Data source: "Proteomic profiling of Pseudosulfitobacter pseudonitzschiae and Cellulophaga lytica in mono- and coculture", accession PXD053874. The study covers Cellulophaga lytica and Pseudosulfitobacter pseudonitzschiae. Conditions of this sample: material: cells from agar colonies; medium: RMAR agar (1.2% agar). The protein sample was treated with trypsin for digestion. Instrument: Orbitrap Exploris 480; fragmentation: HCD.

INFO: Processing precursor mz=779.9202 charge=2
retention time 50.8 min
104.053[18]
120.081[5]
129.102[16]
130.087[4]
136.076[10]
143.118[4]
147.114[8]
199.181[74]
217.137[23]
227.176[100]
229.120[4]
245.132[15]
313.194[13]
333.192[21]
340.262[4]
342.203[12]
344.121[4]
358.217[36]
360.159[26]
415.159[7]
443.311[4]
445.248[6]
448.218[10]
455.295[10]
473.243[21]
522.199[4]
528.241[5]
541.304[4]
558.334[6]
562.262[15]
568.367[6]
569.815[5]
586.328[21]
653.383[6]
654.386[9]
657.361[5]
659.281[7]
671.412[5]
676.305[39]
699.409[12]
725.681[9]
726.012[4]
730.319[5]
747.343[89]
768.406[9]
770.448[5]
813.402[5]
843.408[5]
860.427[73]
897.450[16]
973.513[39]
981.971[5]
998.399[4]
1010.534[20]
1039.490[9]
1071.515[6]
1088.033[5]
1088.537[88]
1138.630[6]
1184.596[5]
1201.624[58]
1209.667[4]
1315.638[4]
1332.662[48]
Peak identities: 147.114 y1 | 333.192 y2 | 448.218 y3 | 562.262 y4 | 676.305 y5 | 747.343 y6 | 860.427 y7 | 973.513 y8 | 1088.537 y9 | 1201.624 y10 | 1332.662 y11 | 227.176 b2 | 358.217 b3 | 586.328 b5 | 699.409 b6 | 129.102 y1-H2O | 130.087 y1-NH3 | 659.281 y5-NH3 | 730.319 y6-NH3 | 843.408 y7-NH3 | 1071.515 y9-NH3 | 1184.596 y10-NH3 | 1315.638 y11-NH3 | 199.181 a2 | 558.334 a5 | 671.412 a6 | 217.137 int(LM-CO) | 229.120 int(LD) | 245.132 int(LM) | 342.203 int(LDL) | 344.121 int(NND) | 360.159 int(MLD) | 415.159 int(ANND) | 473.243 int(LMLD) | 104.053 M immonium
Proposed sequence: LLMLDLLANNDWK
Reliability: 99%
PTMs: none
Calculated mass: 1557.8225 Da
Precursor mass error: +2.1 ppm
Intensity explained: 82%
Cleavages seen: 11 of 12
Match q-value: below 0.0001
Stretches of unproven order: none